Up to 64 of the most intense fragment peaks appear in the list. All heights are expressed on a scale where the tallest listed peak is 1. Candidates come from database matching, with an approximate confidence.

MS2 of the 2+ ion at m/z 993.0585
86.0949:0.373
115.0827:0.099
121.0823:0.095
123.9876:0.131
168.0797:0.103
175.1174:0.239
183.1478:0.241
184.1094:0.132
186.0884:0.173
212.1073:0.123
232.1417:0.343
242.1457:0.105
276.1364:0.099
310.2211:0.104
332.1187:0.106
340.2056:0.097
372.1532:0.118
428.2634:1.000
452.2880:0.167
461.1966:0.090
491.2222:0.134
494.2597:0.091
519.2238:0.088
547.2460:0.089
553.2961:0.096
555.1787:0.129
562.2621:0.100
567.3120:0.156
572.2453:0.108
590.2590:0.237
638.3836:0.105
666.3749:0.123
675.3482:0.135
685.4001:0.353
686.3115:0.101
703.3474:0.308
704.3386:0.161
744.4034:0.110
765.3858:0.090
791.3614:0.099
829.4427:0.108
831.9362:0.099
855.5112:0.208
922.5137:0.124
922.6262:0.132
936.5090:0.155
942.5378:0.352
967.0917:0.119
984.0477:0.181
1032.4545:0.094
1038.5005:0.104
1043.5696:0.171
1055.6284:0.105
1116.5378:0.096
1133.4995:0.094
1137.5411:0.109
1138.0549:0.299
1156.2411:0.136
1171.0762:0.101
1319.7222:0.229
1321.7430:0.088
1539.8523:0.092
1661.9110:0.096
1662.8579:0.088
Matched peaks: 175.12 (y1); 232.14 (y2); 428.26 (y4); 685.40 (y7); 855.51 (y9); 942.54 (y10); 1055.63 (y11); 1319.72 (y13); 1661.91 (y16); 936.51 (y18 2+); 452.29 (b4); 567.31 (b5); 666.37 (b6); 829.44 (b7); 1043.57 (b9); 1539.85 (b15-H2O); 183.15 (a2); 638.38 (a6); 984.05 (precursor-H2O 2+); 553.30 (PIQDV internal); 86.09 (imm(L/I))
Sequence: LPIQDVYTISGIGTVPVGR
Reliability: low
Not ruled out: IPIQDVYTISGIGTVPVGR, very low
Mass alone cannot separate the I and L versions.

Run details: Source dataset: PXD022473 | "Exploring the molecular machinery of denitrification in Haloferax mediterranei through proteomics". Taxon: Haloferax mediterranei ATCC 33500. Conditions of this sample: strain: R-4 (ATCC 33500); material: membrane fraction (detergent micelles); genotype: wild type; treatment: anaerobic with 50 mM nitrate (denitrifying); time: 6 days anaerobic incubation; medium: 20% salt water with 0.5% yeast extract; extract: Triton X-100 solubilised membrane proteins; method: reversed-phase peptide LC, positive ESI QTOF, Auto MS/MS. The digestion used trypsin. Fragment ions were generated by CID.